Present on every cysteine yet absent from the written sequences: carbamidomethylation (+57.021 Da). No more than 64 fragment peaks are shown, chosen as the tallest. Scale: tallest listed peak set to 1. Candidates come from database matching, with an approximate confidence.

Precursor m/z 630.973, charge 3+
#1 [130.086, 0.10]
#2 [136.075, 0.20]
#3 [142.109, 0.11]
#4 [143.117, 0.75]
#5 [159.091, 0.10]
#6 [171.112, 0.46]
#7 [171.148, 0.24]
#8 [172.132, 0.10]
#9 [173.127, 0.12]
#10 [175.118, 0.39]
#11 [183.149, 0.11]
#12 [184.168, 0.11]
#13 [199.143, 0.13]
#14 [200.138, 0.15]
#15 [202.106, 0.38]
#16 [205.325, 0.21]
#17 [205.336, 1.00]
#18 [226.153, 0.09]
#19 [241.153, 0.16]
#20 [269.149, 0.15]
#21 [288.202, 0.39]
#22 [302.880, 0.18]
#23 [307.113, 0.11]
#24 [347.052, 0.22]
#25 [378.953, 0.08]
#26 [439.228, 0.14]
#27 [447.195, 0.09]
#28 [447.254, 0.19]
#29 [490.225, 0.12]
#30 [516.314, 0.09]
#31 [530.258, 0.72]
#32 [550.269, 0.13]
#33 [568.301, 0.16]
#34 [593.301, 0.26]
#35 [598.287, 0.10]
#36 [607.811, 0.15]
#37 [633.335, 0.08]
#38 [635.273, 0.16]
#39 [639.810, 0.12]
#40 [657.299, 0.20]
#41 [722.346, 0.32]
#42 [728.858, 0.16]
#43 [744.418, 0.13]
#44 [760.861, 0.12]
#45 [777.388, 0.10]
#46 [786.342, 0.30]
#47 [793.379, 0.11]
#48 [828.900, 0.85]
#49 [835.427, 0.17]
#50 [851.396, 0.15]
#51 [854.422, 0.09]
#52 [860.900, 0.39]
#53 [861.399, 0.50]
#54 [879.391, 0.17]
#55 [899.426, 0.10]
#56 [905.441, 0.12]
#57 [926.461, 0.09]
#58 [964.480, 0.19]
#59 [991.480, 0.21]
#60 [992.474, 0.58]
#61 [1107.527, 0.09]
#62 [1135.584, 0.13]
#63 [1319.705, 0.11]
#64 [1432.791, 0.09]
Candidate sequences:
- AVAENQPFLIEAM(ox)TYR and a sodium ion in place of a proton (+21.982 Da), position not fixed by the fragments	90%
Precursor neutral mass: 1889.897 Da
Peak annotations: {"136.075": "imm(Y)", "143.117": "a(2)+", "171.112": "b(2)+", "175.118": "y(1)+", "439.228": "y(3)+", "593.301": "y(5)-CH4SO+", "635.273": "b(6)+", "657.299": "y(5)+", "722.346": "y(6)-CH4SO+", "786.342": "y(6)+", "828.900": "y(14)-CH4SO++", "835.427": "y(7)-CH4SO+", "851.396": "a(8)+", "860.900": "y(14)++", "861.399": "y(14)++ 13C", "879.391": "b(8)+", "899.426": "y(7)+", "964.480": "a(9)+", "992.474": "b(9)+"}

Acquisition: Sample source (organism): Mus musculus. Conditions of this sample: genotype: wild type; treatment: anti-DBT antibody pull-down. The digestion used trypsin. Data were collected with HCD fragmentation on Q Exactive.